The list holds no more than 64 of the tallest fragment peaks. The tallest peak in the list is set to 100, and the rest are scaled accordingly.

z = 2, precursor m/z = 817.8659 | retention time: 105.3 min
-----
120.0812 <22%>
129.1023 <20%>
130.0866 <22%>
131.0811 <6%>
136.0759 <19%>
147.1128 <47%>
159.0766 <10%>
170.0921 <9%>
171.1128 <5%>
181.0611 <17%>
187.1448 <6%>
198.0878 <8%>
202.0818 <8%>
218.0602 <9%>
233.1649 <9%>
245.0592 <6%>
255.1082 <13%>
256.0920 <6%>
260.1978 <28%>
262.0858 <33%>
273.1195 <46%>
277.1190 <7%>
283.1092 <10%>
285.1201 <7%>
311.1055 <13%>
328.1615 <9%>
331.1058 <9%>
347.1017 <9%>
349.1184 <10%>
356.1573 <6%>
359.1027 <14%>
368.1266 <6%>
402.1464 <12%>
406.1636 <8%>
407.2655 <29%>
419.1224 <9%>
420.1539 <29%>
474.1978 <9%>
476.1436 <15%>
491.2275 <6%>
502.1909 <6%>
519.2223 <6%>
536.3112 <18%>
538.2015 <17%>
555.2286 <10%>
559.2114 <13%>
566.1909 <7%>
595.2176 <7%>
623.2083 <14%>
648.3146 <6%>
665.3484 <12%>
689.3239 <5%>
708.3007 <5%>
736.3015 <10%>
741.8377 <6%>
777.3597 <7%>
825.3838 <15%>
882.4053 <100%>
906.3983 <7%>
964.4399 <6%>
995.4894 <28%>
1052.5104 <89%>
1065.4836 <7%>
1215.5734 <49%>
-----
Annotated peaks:
m/z 120.0812: imm(F)
m/z 129.1023: y1-H2O
m/z 130.0866: y1-NH3
m/z 131.0811: a2
m/z 136.0759: imm(Y)
m/z 147.1128: y1
m/z 159.0766: b2
m/z 171.1128: internal GI
m/z 202.0818: internal SN
m/z 218.0602: internal GC[Carbamidomethyl]
m/z 255.1082: b3-H2O
m/z 256.0920: b3-NH3
m/z 260.1978: y2
m/z 262.0858: internal NM[Oxidation]
m/z 273.1195: b3
m/z 277.1190: internal EF
m/z 283.1092: internal M[Oxidation]Y-CO
m/z 311.1055: internal M[Oxidation]Y
m/z 331.1058: internal SNM[Oxidation]-H2O
m/z 347.1017: internal GC[Carbamidomethyl]E
m/z 349.1184: internal SNM[Oxidation]
m/z 356.1573: b4-CH4SO
m/z 368.1266: internal M[Oxidation]YG
m/z 402.1464: b4-H2O
m/z 406.1636: internal EEF
m/z 407.2655: y3
m/z 419.1224: internal C[Carbamidomethyl]EE
m/z 420.1539: b4
m/z 476.1436: internal GC[Carbamidomethyl]EE
m/z 519.2223: b5-CH4SO
m/z 536.3112: y4
m/z 566.1909: b5-NH3
m/z 623.2083: b6-NH3
m/z 665.3484: y5
m/z 689.3239: b7-CH4SO
m/z 736.3015: b7-NH3
m/z 825.3838: y6
m/z 882.4053: y7
m/z 995.4894: y8
m/z 1052.5104: y9
m/z 1215.5734: y10
ID: ASNM[Oxidation]YGIGC[Carbamidomethyl]EEFLK
Assignment confidence: secure, 99%
Other possibilities: none found
Modifications: oxidation on M4 and carbamidomethylation on C9
Chemical formula: C70H107N17O24S2
Calculated mass: 1633.7116 Da
Bond coverage: 12 of 13
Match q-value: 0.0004
Protein: Myosin-4 (unc-54, P02566)
Species: Caenorhabditis elegans
Observed mass: 1633.717 Da

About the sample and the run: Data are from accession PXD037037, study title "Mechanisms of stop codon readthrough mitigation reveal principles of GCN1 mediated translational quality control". The study's record names Caenorhabditis elegans and Homo sapiens. The digestion used trypsin. Data were collected with HCD fragmentation on Q Exactive HF.